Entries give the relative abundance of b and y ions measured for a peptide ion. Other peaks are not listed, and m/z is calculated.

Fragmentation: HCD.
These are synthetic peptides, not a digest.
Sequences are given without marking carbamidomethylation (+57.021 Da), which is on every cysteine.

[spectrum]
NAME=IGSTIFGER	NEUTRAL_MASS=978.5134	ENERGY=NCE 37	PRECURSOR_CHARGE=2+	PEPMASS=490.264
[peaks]
171.113 ... 410 = b2; 175.119 ... 341 = y1; 254.629 ... 4 = y4++; 258.145 ... 58 = b3
304.162 ... 27 = y2; 311.171 ... 10 = y5++; 359.193 ... 59 = b4; 361.183 ... 281 = y3
508.251 ... 887 = y4; 621.336 ... 380 = y5; 722.383 ... 210 = y6; 805.409 ... 4 = b8
809.415 ... 363 = y7; 866.437 ... 999 = y8

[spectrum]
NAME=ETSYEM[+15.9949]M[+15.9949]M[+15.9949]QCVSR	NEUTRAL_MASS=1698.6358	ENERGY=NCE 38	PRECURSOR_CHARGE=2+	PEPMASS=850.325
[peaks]
175.119 ... 376 = y1; 231.098 ... 93 = b2; 262.151 ... 999 = y2; 318.130 ... 71 = b3
361.219 ... 400 = y3; 398.676 ... 24 = y6++; 472.193 ... 56 = y7++; 481.193 ... 32 = b4
521.250 ... 734 = y4; 545.711 ... 49 = y8++; 610.232 ... 55 = y9++; 610.235 ... 55 = b5
649.309 ... 567 = y5; 757.271 ... 14 = b6; 796.344 ... 273 = y6; 943.379 ... 130 = y7
1090.415 ... 53 = y8; 1219.457 ... 41 = y9

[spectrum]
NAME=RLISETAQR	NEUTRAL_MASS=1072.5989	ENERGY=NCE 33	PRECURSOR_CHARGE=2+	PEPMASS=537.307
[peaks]
175.119 ... 999 = y1; 270.192 ... 70 = b2; 303.178 ... 37 = y2; 350.703 ... 39 = b6++
374.215 ... 45 = y3; 383.277 ... 112 = b3; 386.222 ... 18 = b7++; 470.309 ... 55 = b4
475.262 ... 436 = y4; 599.351 ... 449 = b5; 604.305 ... 78 = y5; 691.337 ... 309 = y6
700.399 ... 281 = b6; 771.436 ... 492 = b7; 804.421 ... 386 = y7; 899.495 ... 473 = b8
917.505 ... 572 = y8

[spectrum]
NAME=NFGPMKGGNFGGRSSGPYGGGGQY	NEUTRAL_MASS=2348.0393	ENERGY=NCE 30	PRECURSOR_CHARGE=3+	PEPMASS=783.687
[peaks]
104.051 ... 34 = imm(M); 182.081 ... 999 = y1; 262.119 ... 793 = b2; 310.140 ... 244 = y2
319.140 ... 270 = b3; 367.161 ... 86 = y3; 416.193 ... 30 = b4; 424.183 ... 46 = y4
452.211 ... 9 = b9++; 481.204 ... 70 = y5; 525.745 ... 12 = b10++; 538.226 ... 192 = y6
547.233 ... 56 = b5; 650.289 ... 22 = y14++; 660.817 ... 73 = b13++; 675.328 ... 66 = b6
701.289 ... 20 = y7; 704.333 ... 58 = b14++; 732.350 ... 41 = b7; 747.849 ... 160 = b15++
776.360 ... 583 = b16++; 789.371 ... 61 = b8; 798.342 ... 65 = y8; 809.356 ... 8 = y17++
824.886 ... 80 = b17++; 837.866 ... 10 = y18++; 855.363 ... 60 = y9; 901.914 ... 19 = y19++
903.414 ... 73 = b9; 906.418 ... 488 = b18++; 934.928 ... 275 = b19++; 942.395 ... 16 = y10
963.439 ... 254 = b20++; 991.950 ... 228 = b21++; 1015.961 ... 44 = y21++; 1020.461 ... 295 = b22++
1044.471 ... 151 = y22++; 1050.483 ... 16 = b10; 1084.490 ... 317 = b23++; 1107.504 ... 12 = b11
1242.550 ... 16 = y13; 1299.571 ... 27 = y14; 1494.691 ... 30 = b15; 1551.712 ... 16 = b16

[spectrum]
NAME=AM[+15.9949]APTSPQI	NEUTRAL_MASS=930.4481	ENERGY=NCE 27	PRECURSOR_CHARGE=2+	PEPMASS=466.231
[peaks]
132.102 ... 999 = y1; 219.080 ... 460 = b2; 260.160 ... 179 = y2; 290.117 ... 468 = b3
357.213 ... 949 = y3; 575.249 ... 959 = b6; 800.361 ... 244 = b8

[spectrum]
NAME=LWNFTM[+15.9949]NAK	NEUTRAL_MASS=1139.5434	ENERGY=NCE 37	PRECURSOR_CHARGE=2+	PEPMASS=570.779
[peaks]
147.113 ... 999 = y1; 218.150 ... 188 = y2; 300.171 ... 565 = b2; 332.193 ... 365 = y3
414.214 ... 199 = b3; 479.228 ... 253 = y4; 580.276 ... 412 = y5; 727.344 ... 284 = y6
841.387 ... 836 = y7; 1027.467 ... 192 = y8

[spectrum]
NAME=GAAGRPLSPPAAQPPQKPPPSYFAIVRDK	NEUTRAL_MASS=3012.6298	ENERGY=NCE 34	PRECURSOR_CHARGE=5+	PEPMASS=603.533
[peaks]
129.066 ... 529 = b2; 147.113 ... 117 = y1; 200.103 ... 199 = b3; 207.116 ... 25 = b5++
255.643 ... 30 = b6++; 257.124 ... 27 = b4; 262.140 ... 43 = y2; 312.185 ... 39 = b7++
315.700 ... 93 = y5++; 351.219 ... 120 = y6++; 355.701 ... 142 = b8++; 404.227 ... 227 = b9++
413.226 ... 216 = b5; 418.241 ... 93 = y3; 424.753 ... 277 = y7++; 452.754 ... 75 = b10++
463.922 ... 46 = y12+++; 488.272 ... 66 = b11++; 506.285 ... 55 = y8++; 510.278 ... 37 = b6
517.309 ... 345 = y4; 523.791 ... 104 = b12++; 581.658 ... 56 = y15+++; 598.327 ... 103 = y10++
614.009 ... 390 = y16+++; 623.362 ... 148 = b7; 630.393 ... 384 = y5; 639.355 ... 57 = b20+++
646.854 ... 275 = y11++; 680.374 ... 122 = y18+++; 695.380 ... 534 = y12++; 701.430 ... 567 = y6
710.394 ... 906 = b8; 736.404 ... 193 = y20+++; 759.427 ... 76 = y13++; 768.755 ... 115 = y21+++
848.499 ... 288 = y7; 871.983 ... 138 = y15++; 920.509 ... 999 = y16++; 975.537 ... 88 = b11
1011.562 ... 60 = y8; 1020.057 ... 39 = y18++; 1046.574 ... 158 = b12; 1055.576 ... 34 = y19++
1098.594 ... 55 = y9; 1104.102 ... 34 = y20++; 1195.647 ... 92 = y10; 1292.700 ... 104 = y11
1389.753 ... 311 = y12

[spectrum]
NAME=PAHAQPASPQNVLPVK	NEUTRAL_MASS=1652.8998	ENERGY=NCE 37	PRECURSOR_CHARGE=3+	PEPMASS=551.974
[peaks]
147.113 ... 472 = y1; 169.097 ... 219 = b2; 246.181 ... 113 = y2; 253.130 ... 274 = b5++
301.656 ... 429 = b6++; 306.156 ... 239 = b3; 337.174 ... 231 = b7++; 343.234 ... 931 = y3
377.193 ... 283 = b4; 380.690 ... 94 = b8++; 447.774 ... 341 = y8++; 456.318 ... 300 = y4
493.246 ... 34 = b10++; 505.252 ... 999 = b5; 550.268 ... 54 = b11++; 555.386 ... 72 = y5
602.305 ... 58 = b6; 669.429 ... 278 = y6; 673.342 ... 175 = b7; 760.374 ... 310 = b8
797.488 ... 148 = y7; 894.541 ... 271 = y8; 981.573 ... 123 = y9; 985.485 ... 35 = b10

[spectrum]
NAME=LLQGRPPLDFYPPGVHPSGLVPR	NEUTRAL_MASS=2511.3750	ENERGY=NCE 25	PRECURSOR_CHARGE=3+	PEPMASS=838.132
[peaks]
175.119 ... 7 = y1; 227.175 ... 19 = b2; 272.172 ... 18 = y2; 355.234 ... 8 = b3
363.219 ... 19 = y7++; 371.240 ... 9 = y3; 431.748 ... 82 = y8++; 481.283 ... 5 = y9++
495.790 ... 21 = b9++; 509.793 ... 9 = y10++; 541.346 ... 6 = y5; 558.320 ... 33 = y11++
568.357 ... 35 = b5; 569.324 ... 74 = b10++; 606.846 ... 999 = y12++; 628.378 ... 15 = y6
650.856 ... 77 = b11++; 688.378 ... 37 = y13++; 699.382 ... 41 = b12++; 725.430 ... 244 = y7
761.912 ... 52 = y14++; 776.420 ... 12 = b14++; 819.425 ... 15 = y15++; 825.954 ... 26 = b15++
862.489 ... 76 = y8; 875.546 ... 6 = b8; 894.483 ... 149 = b16++; 961.558 ... 6 = y9
973.020 ... 28 = y18++; 990.573 ... 63 = b9; 1018.579 ... 19 = y10; 1071.578 ... 6 = b20++
1079.581 ... 7 = y20++; 1115.632 ... 123 = y11; 1121.113 ... 14 = b21++; 1137.641 ... 68 = b10
1143.611 ... 19 = y21++; 1212.685 ... 109 = y12; 1300.705 ... 260 = b11; 1375.748 ... 4 = y13
1551.832 ... 4 = b14; 1650.900 ... 24 = b15